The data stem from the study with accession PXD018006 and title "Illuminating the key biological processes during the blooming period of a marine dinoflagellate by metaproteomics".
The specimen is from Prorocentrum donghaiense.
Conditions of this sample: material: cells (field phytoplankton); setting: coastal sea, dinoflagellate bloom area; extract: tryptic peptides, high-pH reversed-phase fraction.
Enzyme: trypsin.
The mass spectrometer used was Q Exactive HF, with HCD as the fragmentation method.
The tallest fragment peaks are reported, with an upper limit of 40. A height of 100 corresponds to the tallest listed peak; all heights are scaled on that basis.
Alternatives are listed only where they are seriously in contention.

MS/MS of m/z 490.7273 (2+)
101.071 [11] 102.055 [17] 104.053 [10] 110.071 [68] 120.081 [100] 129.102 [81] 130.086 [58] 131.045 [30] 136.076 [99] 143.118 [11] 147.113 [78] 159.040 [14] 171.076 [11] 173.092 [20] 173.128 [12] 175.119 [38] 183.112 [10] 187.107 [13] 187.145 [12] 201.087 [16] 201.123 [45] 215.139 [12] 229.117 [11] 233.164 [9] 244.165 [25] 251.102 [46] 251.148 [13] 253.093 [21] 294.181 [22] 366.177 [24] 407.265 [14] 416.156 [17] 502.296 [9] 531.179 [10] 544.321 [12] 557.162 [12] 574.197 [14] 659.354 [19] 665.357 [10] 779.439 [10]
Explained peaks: 110.071 (immonium H) | 120.081 (immonium F) | 129.102 (y(1)-H2O) | 130.086 (y(1)-NH3) | 131.045 (a(1)) | 136.076 (immonium Y) | 147.113 (y(1)) | 159.040 (b(1)) | 251.148 (internal HL) | 253.093 (internal DH) | 294.181 (y(2)) | 366.177 (internal DHL) | 407.265 (y(3)) | 416.156 (internal YDH) | 544.321 (y(4)) | 659.354 (y(5))
Possible peptides:
#1 (carb)-DYDHLFK, 0.85
PTMs: carbamylation on the N-terminus; Chemical formula: C45H61N11O14; Theoretical neutral mass: 979.4399 Da; Intensity explained: 63%; Observed mass: 979.440 Da; Order not shown by the fragments: none